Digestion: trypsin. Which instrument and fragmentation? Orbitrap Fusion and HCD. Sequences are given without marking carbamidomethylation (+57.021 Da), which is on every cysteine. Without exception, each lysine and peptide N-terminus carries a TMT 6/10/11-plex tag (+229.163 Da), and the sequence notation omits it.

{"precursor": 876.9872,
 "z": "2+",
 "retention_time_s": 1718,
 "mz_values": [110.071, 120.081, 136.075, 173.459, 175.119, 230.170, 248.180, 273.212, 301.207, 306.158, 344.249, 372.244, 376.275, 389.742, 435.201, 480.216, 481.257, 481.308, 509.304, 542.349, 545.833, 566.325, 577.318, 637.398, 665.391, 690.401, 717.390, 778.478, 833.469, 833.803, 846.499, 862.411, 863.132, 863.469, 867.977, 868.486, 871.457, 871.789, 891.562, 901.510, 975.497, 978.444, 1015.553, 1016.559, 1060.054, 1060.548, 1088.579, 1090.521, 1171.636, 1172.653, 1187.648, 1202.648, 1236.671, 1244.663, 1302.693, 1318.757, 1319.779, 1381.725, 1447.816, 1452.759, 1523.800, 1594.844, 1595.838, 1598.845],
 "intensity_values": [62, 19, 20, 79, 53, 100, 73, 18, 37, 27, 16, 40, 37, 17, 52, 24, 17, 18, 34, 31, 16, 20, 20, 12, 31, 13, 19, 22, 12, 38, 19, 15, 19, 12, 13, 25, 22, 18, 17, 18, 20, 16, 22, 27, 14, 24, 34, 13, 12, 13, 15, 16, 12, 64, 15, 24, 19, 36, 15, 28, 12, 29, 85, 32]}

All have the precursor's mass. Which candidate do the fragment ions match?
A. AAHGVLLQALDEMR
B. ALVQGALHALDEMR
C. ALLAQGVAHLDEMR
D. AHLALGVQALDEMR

The answer is A. Matching the b and y ions to the spectrum gives 20 for A, 8 for B, 8 for C and 10 for D.

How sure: 99%
Fragment ions:
110.071  Imm-H
175.119  y1
230.170  intact tag
273.212  a1
301.207  b1
306.158  y2
344.249  a2
372.244  b2
435.201  y3
481.308  a3
509.304  b3
545.833  b9^2+
566.325  b4
637.398  a5
665.391  b5
778.478  b6
862.411  y7
867.977  parent-H2O^2+
868.486  parent-H2O^2+ M+1
891.562  b7
975.497  y8
1088.579  y9
1187.648  y10
1244.663  y11
1318.757  b11
1381.725  y12
1447.816  b12
1452.759  y13